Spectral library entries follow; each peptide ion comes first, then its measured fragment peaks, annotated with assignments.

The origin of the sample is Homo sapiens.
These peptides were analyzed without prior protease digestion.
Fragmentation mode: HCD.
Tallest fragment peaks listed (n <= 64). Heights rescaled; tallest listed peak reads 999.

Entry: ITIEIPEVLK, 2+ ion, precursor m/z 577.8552
585.362  999 (y5)
282.181  965
827.481  880 (y7)
187.144  818 (a2)
407.253  770
215.140  660 (b2)
133.086  619
569.361  616
940.575  588 (y8)
239.103  507
178.266  498
698.451  486 (y6)
147.103  455
195.115  382
543.006  360
182.083  355
300.192  352
1041.628  348 (y9)
571.364  338
325.703  325
112.076  322
138.092  322
568.860  314 (precursor-H2O^2)
326.173  304 (internal-PEV)
520.637  298
548.977  295
828.495  294
164.108  282
521.297  281
355.074  281
526.837  278
279.173  276
365.229  262
132.102  251
383.873  242
243.135  241
492.963  234
780.428  233
270.666  228
398.250  228
572.350  223
120.082  218
346.218  214
571.697  214
493.307  210
197.131  210 (b2-H2O)
450.275  209
450.787  206
520.984  206
136.076  199
193.099  196
245.078  191
492.317  187
517.832  185
257.158  182
563.357  181
449.783  176
565.343  176
355.560  176
124.076  175
392.257  174
566.360  173
1068.238  171
543.335  171
Match confidence: secure, 99%